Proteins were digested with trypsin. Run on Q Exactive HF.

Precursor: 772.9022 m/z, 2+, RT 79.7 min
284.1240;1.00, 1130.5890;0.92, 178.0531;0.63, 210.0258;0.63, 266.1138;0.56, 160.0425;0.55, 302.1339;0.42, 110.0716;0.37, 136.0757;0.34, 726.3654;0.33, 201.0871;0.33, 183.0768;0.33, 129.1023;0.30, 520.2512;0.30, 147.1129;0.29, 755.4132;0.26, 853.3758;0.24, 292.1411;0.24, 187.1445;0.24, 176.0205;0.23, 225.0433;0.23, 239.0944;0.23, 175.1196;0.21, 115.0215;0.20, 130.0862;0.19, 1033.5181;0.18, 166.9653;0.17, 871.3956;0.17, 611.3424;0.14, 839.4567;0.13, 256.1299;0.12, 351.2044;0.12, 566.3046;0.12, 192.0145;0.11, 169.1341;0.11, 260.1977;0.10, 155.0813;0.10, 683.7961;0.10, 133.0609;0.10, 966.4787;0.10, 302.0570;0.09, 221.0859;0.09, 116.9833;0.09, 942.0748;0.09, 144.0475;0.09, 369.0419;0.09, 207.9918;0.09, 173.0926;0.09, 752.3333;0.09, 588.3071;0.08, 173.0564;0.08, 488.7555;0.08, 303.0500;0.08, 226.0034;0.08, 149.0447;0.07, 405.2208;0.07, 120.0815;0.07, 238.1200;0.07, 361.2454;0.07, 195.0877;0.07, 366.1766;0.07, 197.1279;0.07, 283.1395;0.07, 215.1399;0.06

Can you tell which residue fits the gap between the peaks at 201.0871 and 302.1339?
The gap equals 101.0468 and corresponds to threonine (T), which has a residue mass of 101.0477.

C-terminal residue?
Lysine, i.e. K.

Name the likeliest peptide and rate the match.
#1 EATIPGHLN[Deamidated]SYTIK | near certain

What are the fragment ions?
m/z 110.0716: H immonium
m/z 129.1023: y1-H2O
m/z 130.0862: y1-NH3
m/z 136.0757: Y immonium
m/z 147.1129: y1
m/z 173.0926: a2
m/z 183.0768: b2-H2O
m/z 201.0871: b2
m/z 260.1977: y2
m/z 284.1240: b3-H2O
m/z 292.1411: int. PGH
m/z 302.1339: b3
m/z 361.2454: y3
m/z 366.1766: int. HLN[Deamidated]
m/z 488.7555: y8²⁺
m/z 520.2512: int. PGHLN[Deamidated]
m/z 611.3424: y5
m/z 726.3654: y6
m/z 839.4567: y7
m/z 1033.5181: y9
m/z 1130.5890: y10

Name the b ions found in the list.
b2 and b3.